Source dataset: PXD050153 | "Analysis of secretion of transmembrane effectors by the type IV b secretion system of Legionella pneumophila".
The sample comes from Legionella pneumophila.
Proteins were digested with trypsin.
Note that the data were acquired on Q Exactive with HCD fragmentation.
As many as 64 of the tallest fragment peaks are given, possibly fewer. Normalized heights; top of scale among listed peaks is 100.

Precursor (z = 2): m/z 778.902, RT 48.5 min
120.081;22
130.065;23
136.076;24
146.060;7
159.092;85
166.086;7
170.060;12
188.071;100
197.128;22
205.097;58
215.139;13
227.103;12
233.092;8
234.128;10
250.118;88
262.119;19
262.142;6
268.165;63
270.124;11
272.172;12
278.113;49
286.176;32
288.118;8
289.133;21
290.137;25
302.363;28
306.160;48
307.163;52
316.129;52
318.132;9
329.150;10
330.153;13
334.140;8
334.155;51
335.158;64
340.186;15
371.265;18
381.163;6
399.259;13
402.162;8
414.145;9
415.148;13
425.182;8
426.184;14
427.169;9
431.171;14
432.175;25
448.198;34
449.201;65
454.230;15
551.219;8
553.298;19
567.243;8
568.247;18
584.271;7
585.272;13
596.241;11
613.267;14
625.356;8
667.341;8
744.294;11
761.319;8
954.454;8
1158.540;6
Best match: ITALPELNVNSAEW
ID confidence: probable
Modifications: none | Elemental formula: C70H109N17O23 | Theoretical neutral mass: 1555.7882 Da | Explained intensity: 30% | Bond coverage: 6 of 13 | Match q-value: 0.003 | Organism: Legionella pneumophila | Neutral mass: 1555.789 Da | Cleavage: one end was not made by the enzyme
Assignments: {"159.09": "Imm-W", "197.13": "b2-18", "205.10": "y1", "215.14": "b2", "268.17": "b3-18", "286.18": "b3", "288.12": "internal-SAE", "316.13": "y2-18", "334.14": "y2", "340.19": "internal-LPE", "371.27": "a4", "399.26": "b4", "402.16": "internal-NSAE", "454.23": "internal-PELN", "553.30": "internal-PELNV", "625.36": "b6", "667.34": "internal-PELNVN", "1158.54": "y10"}